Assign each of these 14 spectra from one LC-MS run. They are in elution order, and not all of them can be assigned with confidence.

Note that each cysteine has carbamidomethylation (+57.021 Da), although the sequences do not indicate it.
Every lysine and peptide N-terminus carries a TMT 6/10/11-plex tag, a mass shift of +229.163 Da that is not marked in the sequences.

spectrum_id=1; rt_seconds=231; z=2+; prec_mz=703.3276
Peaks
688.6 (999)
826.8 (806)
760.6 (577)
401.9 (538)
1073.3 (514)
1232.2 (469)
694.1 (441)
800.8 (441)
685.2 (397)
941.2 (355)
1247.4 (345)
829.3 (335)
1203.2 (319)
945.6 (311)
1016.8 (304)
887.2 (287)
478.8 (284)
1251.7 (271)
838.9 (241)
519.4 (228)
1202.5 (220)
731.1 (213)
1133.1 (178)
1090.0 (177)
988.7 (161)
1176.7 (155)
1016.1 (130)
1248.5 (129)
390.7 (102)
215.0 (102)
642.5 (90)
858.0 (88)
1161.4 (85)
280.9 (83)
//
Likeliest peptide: no confident match

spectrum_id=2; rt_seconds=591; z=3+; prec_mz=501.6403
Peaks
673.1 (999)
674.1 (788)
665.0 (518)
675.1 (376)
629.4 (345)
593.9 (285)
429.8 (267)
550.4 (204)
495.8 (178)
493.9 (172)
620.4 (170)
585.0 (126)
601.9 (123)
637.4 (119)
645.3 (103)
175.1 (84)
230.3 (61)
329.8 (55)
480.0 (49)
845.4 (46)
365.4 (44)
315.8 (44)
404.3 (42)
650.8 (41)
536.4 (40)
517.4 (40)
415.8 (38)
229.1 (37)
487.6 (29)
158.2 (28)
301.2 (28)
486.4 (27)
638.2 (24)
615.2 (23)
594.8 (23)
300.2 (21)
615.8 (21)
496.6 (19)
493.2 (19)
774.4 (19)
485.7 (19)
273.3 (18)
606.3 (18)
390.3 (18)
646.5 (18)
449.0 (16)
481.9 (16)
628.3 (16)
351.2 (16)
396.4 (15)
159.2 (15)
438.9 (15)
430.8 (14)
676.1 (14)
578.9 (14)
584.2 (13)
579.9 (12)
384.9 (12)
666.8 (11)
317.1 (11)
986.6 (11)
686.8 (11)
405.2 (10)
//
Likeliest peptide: AKAEQLSAAR
Match probability: 0.99
Could also be: n/a
Error: +0.6 ppm; Residues the ladder does not order: none
What each peak is: y(1)-NH3 (158.2), y(1) (175.1), y(2)-NH3 (229.1), y(3)-NH3 (300.2), b(1) (301.2), b(2)^2+ (329.8), b(3)^2+ (365.4), y(4) (404.3), y(4) M+1 (405.2), b(4)^2+ (429.8), b(5)^2+ (493.9), prec-H2O^3+ (495.8), y(5) (517.4), b(6)^2+ (550.4), b(7)-H2O^2+ (585.0), b(7)^2+ (593.9), y(9)^2+ (601.9), b(8)-H2O^2+ (620.4), b(8)^2+ (629.4), y(6) (645.3), b(9)^2+ (665.0), y(8) (845.4)

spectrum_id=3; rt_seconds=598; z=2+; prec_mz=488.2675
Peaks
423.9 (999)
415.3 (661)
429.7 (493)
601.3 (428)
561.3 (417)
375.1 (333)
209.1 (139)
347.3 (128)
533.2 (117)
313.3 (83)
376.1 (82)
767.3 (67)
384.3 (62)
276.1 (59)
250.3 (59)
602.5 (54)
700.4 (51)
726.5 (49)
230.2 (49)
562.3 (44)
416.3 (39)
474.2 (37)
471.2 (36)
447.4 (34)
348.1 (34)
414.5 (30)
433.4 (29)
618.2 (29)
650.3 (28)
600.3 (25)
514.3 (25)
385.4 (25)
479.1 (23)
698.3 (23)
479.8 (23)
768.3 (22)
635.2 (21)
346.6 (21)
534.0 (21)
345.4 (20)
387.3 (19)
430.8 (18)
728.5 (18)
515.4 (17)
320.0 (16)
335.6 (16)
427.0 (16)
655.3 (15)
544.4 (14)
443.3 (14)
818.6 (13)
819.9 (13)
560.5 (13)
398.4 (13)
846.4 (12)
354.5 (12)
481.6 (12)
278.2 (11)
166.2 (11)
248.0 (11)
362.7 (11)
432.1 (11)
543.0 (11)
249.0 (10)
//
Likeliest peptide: unknown

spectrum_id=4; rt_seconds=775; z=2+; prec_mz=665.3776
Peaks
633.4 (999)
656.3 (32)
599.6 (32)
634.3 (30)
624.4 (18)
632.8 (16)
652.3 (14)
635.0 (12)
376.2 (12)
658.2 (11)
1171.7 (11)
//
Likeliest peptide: ATM(ox)ELYK
Match probability: 0.90
Could also be: n/a
Error: -0.7 ppm; Residues the ladder does not order: A1-E4, L5-Y6
What each peak is: y(1) (376.2), y(3) (652.3), prec-H2O^2+ (656.3)

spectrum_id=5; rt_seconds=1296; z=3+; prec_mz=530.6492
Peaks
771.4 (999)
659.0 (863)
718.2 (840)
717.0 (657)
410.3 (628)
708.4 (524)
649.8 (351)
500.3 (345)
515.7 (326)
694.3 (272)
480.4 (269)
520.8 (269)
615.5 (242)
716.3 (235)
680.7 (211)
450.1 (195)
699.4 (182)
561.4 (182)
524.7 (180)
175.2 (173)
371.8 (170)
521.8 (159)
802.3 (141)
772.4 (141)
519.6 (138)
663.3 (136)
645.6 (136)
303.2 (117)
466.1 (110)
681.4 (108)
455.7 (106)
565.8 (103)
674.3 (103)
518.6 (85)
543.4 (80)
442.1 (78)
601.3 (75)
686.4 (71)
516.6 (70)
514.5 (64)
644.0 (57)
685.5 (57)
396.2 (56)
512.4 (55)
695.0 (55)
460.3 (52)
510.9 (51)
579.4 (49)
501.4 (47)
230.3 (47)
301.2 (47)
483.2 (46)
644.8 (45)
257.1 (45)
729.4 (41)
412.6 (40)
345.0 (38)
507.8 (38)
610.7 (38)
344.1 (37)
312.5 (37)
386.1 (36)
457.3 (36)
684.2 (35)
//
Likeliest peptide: AAQYRPLTVSVR
Match probability: 0.99
Could also be: n/a
Error: +0.3 ppm; Residues the ladder does not order: A2-Q3
What each peak is: y(1) (175.2), b(1) (301.2), y(7)^2+ (386.1), b(5)^2+ (410.3), y(4) (460.3), b(3)-NH3 (483.2), b(3) (500.3), b(3) M+1 (501.4), b(7)^2+ (515.7), prec-H2O^3+ (524.7), y(5)-H2O (543.4), y(5) (561.4), b(8)^2+ (565.8), b(9)^2+ (615.5), y(11)^2+ (645.6), b(10)-H2O^2+ (649.8), b(10)^2+ (659.0), b(4) (663.3), y(6) (674.3), b(11)-H2O^2+ (699.4), b(11)^2+ (708.4), y(7) (771.4), y(7) M+1 (772.4), b(5)-NH3 (802.3)

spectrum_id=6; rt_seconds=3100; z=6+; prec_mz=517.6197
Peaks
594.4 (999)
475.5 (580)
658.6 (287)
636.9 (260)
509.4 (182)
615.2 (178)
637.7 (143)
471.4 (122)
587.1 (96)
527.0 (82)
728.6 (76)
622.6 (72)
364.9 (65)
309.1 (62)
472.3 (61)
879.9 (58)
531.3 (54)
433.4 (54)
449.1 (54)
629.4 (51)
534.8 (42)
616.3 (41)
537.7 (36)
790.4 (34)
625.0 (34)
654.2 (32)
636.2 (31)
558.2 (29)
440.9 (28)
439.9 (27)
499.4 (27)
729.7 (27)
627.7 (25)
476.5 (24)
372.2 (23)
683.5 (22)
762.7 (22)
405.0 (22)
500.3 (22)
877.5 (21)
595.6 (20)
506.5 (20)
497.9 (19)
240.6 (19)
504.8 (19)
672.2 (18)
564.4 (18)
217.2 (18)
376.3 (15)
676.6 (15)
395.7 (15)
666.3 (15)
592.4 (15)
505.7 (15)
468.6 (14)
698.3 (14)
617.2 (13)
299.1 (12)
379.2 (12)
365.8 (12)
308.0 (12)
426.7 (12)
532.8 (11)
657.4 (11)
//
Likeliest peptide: unknown

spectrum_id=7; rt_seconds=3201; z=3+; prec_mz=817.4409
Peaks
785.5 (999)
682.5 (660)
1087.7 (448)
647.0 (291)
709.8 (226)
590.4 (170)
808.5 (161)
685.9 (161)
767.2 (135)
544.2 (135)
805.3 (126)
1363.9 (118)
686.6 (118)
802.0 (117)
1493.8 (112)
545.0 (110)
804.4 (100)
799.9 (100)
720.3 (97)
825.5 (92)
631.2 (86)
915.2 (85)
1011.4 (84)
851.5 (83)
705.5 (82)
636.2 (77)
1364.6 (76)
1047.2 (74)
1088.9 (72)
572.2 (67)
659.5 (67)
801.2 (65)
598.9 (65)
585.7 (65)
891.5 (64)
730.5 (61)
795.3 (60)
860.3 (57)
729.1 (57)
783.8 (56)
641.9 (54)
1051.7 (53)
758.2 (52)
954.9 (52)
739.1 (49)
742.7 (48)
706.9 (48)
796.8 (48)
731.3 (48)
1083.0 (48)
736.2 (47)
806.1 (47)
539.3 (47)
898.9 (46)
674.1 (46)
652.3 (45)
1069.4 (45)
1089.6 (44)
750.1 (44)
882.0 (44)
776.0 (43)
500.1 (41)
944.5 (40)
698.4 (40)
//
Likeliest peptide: QDVSPSPAPALAPASTSVEQLR
Match probability: 0.90
Could also be: n/a
Error: -0.3 ppm; Residues the ladder does not order: D2-S4, P5-S6, P7-A8, P9-A10, P13-R22
What each peak is: a(3) or y(10)^2+ (544.2), b(10)^2+ (590.4), b(11)^2+ (647.0), b(4) (659.5), b(12)^2+ (682.5), y(14)^2+ (720.3), y(16)^2+ (804.4), b(6)-H2O (825.5), b(16)-H2O^2+ (851.5), b(8) (1011.4), y(21)^2+ (1047.2), y(10) (1087.7), b(12) (1363.9), y(15)-NH3 (1493.8)

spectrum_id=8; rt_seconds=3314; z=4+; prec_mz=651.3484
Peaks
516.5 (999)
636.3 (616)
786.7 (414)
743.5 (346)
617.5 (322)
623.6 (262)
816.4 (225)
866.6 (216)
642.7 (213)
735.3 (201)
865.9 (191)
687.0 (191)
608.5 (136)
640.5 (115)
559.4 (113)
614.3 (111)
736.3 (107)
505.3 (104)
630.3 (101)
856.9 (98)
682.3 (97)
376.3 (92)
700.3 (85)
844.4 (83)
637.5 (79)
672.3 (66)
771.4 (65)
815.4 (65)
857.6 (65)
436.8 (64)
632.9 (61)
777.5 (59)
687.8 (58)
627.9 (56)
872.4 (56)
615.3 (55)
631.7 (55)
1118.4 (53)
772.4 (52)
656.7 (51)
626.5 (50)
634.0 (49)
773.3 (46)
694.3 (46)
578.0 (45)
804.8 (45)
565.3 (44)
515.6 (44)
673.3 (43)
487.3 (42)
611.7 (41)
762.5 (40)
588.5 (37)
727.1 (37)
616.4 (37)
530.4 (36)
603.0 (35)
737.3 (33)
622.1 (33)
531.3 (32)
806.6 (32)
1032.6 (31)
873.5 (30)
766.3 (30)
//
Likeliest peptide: TLDKDPMLLSGTHVMEGSGR
Match probability: 0.99
Could also be: n/a
Error: -0.6 ppm; Residues the ladder does not order: T1-D3, P6-M7, L9-T12, G17-R20
What each peak is: y(4) (376.3), y(5) (505.3), b(3) or y(11)^2+ (559.4), b(13)^3+ (623.6), b(7)^2+ (630.3), y(6) (636.3), y(6) M+1 (637.5), y(17)^3+ (682.3), b(8)^2+ (687.0), b(15)^3+ (700.3), y(7) (735.3), y(7) M+1 (736.3), b(9)^2+ or b(16)^3+ (743.5), y(15)^2+ (786.7), y(16)^2+ (844.4), b(12)^2+ (865.9), y(8) (872.4), y(8) M+1 (873.5)

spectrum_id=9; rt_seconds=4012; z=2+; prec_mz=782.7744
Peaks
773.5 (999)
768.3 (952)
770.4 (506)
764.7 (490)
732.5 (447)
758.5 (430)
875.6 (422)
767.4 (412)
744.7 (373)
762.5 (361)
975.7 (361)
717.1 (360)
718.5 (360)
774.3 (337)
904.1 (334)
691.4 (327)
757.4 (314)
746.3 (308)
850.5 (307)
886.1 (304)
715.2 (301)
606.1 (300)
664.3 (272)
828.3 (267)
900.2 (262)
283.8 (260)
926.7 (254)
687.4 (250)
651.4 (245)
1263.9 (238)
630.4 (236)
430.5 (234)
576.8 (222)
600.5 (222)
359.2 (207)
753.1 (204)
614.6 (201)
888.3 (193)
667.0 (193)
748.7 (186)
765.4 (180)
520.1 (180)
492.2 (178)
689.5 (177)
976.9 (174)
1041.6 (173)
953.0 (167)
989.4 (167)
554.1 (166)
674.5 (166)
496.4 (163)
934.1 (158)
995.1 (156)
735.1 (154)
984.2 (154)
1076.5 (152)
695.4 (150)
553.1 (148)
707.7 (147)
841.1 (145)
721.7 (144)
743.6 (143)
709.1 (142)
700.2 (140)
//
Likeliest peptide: no peptide assigned

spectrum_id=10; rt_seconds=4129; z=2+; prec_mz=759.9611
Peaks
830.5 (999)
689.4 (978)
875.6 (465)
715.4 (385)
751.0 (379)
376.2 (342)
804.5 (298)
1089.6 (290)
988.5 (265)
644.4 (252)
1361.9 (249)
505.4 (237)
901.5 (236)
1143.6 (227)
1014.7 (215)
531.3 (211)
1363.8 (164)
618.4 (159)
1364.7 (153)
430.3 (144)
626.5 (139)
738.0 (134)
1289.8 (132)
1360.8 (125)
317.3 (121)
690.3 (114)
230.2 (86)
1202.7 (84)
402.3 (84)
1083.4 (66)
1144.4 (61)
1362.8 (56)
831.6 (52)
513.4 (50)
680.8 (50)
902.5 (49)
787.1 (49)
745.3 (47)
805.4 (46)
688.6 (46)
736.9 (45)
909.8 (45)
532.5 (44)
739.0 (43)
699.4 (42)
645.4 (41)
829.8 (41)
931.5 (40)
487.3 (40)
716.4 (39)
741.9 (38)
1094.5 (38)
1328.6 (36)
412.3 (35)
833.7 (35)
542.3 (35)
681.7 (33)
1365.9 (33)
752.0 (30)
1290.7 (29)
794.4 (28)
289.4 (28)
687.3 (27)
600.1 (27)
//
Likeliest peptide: SLTLADALEK
Match probability: 0.99
Could also be: n/a
Error: +0.4 ppm; Residues the ladder does not order: none
What each peak is: b(1) (317.3), y(1) (376.2), a(2) (402.3), b(2)-H2O (412.3), b(2) (430.3), y(2)-H2O (487.3), y(2) (505.4), b(3)-H2O (513.4), b(3) (531.3), b(3) M+1 (532.5), y(3) (618.4), b(4)-H2O (626.5), b(4) (644.4), b(4) M+1 (645.4), y(4) (689.4), y(4) M+1 (690.3), b(5) (715.4), b(5) M+1 (716.4), prec-H2O^2+ (751.0), y(5) (804.5), y(5) M+1 (805.4), b(6) (830.5), b(6) M+1 (831.6), y(6) (875.6), b(7) (901.5), b(7) M+1 (902.5), y(7) (988.5), b(8) (1014.7), y(8) (1089.6), b(9) (1143.6), b(9) M+1 (1144.4), y(9) (1202.7)

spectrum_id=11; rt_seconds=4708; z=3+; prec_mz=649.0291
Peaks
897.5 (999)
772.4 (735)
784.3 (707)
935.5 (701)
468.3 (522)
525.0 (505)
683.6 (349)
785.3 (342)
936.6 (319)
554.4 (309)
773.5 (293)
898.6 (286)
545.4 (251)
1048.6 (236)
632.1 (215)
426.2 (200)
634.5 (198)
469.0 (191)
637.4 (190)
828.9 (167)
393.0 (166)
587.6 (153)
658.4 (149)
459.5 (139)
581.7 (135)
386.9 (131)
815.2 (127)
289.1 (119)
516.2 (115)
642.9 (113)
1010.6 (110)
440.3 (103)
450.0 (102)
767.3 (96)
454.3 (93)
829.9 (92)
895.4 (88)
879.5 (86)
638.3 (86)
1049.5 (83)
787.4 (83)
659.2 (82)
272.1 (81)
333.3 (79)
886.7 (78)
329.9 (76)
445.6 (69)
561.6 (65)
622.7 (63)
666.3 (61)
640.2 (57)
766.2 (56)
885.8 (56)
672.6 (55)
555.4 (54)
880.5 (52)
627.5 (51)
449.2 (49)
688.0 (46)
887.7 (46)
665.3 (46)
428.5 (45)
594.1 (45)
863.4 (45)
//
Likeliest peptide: TTLLNYILTEQHNR
Match probability: 0.99
Could also be: n/a
Error: +1.2 ppm; Residues the ladder does not order: T1-L3, N13-R14
What each peak is: y(2)-NH3 (272.1), y(2) (289.1), y(6)^2+ (393.0), y(3) (426.2), y(7)-H2O^2+ (440.3), y(7)^2+ (449.2), b(7)^2+ (525.0), b(3) (545.4), y(4) (554.4), y(4) M+1 (555.4), b(8)^2+ (581.7), y(9)^2+ (587.6), b(9)^2+ (632.1), b(4) (658.4), b(4) M+1 (659.2), y(5)-H2O (665.3), y(5)-NH3 (666.3), b(5) (772.4), b(5) M+1 (773.5), y(6) (784.3), y(6) M+1 (785.3), b(12)^2+ (828.9), y(7)-H2O (879.5), y(7)-H2O M+1 (880.5), y(7) (897.5), y(7) M+1 (898.6), b(6) (935.5), b(6) M+1 (936.6), y(8) (1010.6), b(7) (1048.6), b(7) M+1 (1049.5)

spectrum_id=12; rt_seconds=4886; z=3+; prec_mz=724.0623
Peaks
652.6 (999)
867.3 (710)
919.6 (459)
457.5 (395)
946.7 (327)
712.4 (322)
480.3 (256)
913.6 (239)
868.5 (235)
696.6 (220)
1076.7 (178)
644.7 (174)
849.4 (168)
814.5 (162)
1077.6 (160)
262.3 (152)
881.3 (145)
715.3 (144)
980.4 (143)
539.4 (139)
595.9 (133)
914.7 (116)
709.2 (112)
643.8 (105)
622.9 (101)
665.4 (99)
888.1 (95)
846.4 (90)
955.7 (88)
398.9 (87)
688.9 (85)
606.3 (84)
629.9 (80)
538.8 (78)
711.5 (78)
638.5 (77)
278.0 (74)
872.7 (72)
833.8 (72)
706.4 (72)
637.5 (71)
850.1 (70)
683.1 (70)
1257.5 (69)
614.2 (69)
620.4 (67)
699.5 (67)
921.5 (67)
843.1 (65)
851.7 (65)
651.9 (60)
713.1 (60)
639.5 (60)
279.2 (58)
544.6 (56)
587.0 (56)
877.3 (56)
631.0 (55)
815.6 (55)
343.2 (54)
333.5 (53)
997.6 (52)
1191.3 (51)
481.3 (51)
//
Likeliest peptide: ILASSLVYNISDGQFASR
Match probability: 0.99
Could also be: n/a
Error: +0.8 ppm; Residues the ladder does not order: L2-L6, S11-D12, G13-Q14, S17-R18
What each peak is: y(2) (262.3), b(1) (343.2), b(7)^2+ (457.5), y(4) (480.3), y(4) M+1 (481.3), b(9)-H2O^2+ (587.0), b(9)^2+ (595.9), y(11)-H2O^2+ (620.4), b(10)^2+ (652.6), y(6) (665.4), b(6) (814.5), b(6) M+1 (815.6), b(14)^2+ (846.4), y(8) (867.3), y(8) M+1 (868.5), b(7) (913.6), b(15)^2+ (919.6), y(9) (980.4), b(8) (1076.7), y(11) (1257.5)

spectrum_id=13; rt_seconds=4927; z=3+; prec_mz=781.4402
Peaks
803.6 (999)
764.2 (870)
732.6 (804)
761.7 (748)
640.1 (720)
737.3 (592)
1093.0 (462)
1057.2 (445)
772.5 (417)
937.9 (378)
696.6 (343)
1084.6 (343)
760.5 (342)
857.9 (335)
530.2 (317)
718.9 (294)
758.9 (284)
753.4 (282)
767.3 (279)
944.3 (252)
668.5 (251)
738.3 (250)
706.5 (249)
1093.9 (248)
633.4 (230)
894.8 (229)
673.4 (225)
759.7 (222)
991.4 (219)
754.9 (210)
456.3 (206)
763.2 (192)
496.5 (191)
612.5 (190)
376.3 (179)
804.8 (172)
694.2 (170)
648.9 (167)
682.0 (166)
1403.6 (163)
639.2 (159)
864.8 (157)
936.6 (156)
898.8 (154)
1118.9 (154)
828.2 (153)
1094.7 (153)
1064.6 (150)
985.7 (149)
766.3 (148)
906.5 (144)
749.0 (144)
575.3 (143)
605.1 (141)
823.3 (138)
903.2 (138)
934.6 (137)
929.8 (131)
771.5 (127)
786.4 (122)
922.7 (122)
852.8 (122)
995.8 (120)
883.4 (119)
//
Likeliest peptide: unknown

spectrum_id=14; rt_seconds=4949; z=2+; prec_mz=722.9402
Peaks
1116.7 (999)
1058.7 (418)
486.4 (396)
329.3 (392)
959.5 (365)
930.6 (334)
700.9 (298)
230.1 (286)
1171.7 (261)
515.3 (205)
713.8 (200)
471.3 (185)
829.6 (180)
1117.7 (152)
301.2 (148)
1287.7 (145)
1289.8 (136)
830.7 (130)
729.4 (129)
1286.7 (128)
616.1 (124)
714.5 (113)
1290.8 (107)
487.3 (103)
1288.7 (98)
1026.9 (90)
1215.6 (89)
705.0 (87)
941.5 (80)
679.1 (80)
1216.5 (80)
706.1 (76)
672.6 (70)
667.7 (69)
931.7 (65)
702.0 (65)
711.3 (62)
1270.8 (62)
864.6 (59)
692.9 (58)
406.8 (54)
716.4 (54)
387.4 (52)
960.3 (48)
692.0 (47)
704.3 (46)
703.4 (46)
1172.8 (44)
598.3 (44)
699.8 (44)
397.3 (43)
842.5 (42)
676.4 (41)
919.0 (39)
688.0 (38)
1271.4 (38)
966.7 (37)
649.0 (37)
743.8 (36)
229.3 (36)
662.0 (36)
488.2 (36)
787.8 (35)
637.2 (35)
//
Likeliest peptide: VWTLTEVLVR
Match probability: 0.99
Could also be: n/a
Error: +0.4 ppm; Residues the ladder does not order: T5-E6
What each peak is: a(1) (301.2), b(1) (329.3), y(3) (387.4), y(4) (486.4), b(2) (515.3), prec-H2O^2+ (713.8), y(6) (716.4), b(4) (729.4), y(7) (829.6), y(8) (930.6), y(8) M+1 (931.7), b(6)-H2O (941.5), b(6) (959.5), b(7) (1058.7), y(9) (1116.7), y(9) M+1 (1117.7), b(8) (1171.7), b(8) M+1 (1172.8), b(9) (1270.8)

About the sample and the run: Organisms in this study: Homo sapiens and Mus musculus. Protease: trypsin. The peptide ions were fragmented by CID. The fragment scans are low resolution (about ±0.5 m/z).